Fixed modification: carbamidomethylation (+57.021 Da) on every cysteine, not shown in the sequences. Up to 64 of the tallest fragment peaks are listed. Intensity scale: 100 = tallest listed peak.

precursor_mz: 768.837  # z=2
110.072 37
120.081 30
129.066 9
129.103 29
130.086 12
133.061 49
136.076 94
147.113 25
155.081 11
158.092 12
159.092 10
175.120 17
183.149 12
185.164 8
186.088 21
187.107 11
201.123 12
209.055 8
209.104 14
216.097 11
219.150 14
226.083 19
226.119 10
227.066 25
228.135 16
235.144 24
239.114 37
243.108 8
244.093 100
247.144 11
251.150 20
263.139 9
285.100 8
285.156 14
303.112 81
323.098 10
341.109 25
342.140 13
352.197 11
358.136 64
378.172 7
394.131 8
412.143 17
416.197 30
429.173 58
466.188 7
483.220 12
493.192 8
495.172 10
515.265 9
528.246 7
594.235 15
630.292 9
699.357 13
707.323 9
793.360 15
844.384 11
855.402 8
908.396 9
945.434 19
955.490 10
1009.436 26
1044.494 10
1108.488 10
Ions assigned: 303.112 is y2; 416.197 is y3; 515.265 is y4; 630.292 is y5; 793.360 is y6; 1009.436 is y8; 244.093 is b2; 358.136 is b3; 429.173 is b4; 528.246 is b5; 239.114 is y2-CH4SO; 285.100 is y2-H2O; 352.197 is y3-CH4SO; 844.384 is y7-CH4SO; 945.434 is y8-CH4SO; 1044.494 is y9-CH4SO; 226.083 is b2-H2O; 227.066 is b2-NH3; 341.109 is b3-NH3; 412.143 is b4-NH3; 216.097 is a2; 158.092 is internal NA-CO; 186.088 is internal NA; 201.123 is internal VT; 243.108 is internal QN; 251.150 is internal LH; 285.156 is internal NAV; 493.192 is internal DYDV; 495.172 is internal TDYD; 110.072 is immonium H; 136.076 is immonium Y
Proposed peptide: DQNAVTDYDVLHM(ox) (75%) or DQNAVTDYDVLH(ox)M (25%)
Taxon: Caenorhabditis elegans
Measured neutral mass: 1535.659 Da

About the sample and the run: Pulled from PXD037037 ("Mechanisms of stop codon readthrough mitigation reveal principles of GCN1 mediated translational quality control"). The study's record names Caenorhabditis elegans and Homo sapiens. Worm lysates were used for GFP-Trap or UV-crosslinked biotinylated-probe mRNA pull-down. Bound proteins were digested on-bead with the iST kit (trypsin) and measured label-free on a Q Exactive HF. The digestion used trypsin. Fragmentation was carried out by HCD, with Q Exactive HF as the instrument.